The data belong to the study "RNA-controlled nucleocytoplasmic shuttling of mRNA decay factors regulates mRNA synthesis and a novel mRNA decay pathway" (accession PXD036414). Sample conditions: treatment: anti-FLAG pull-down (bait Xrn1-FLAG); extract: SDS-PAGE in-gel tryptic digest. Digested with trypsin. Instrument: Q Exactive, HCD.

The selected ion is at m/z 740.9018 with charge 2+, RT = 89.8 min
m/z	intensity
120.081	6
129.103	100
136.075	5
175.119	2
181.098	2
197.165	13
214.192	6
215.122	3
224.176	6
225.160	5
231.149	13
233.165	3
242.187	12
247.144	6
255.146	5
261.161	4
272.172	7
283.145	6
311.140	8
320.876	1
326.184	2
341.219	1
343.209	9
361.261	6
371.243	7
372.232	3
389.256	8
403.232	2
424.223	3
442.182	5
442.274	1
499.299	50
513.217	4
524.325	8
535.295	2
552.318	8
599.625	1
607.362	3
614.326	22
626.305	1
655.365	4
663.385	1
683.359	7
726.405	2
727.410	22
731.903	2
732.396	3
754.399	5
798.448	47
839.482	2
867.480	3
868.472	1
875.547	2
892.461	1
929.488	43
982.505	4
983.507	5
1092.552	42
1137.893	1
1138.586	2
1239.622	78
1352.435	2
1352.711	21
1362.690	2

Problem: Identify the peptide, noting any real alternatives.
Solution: KIFYMAIDGVAPR
Estimated confidence: secure
Close rivals: none found

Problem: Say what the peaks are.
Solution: 175.119 [y1+], 272.172 [y2+], 343.209 [y3+], 442.274 [y4+], 499.299 [y5+], 614.326 [y6+], 727.410 [y7+], 798.448 [y8+], 929.488 [y9+], 1092.552 [y10+], 1239.622 [y11+], 1352.711 [y12+], 242.187 [b2+], 389.256 [b3+], 552.318 [b4+], 683.359 [b5+], 754.399 [b6+], 867.480 [b7+], 982.505 [b8+], 255.146 [y2-NH3+], 326.184 [y3-NH3+], 224.176 [b2-H2O+], 225.160 [b2-NH3+], 371.243 [b3-H2O+], 372.232 [b3-NH3+], 535.295 [b4-NH3+], 214.192 [a2+], 361.261 [a3+], 524.325 [a4+], 655.365 [a5+], 726.405 [a6+], 839.482 [a7+], 731.903 [parent-H2O++], 732.396 [parent-NH3++], 233.165 [int. IF-CO], 261.161 [int. IF], 283.145 [int. FY-CO], 311.140 [int. FY], 424.223 [int. IFY], 442.182 [int. FYM], 513.217 [int. FYMA], 120.081 [imm F], 136.075 [imm Y], 983.507 [b8+ iso1]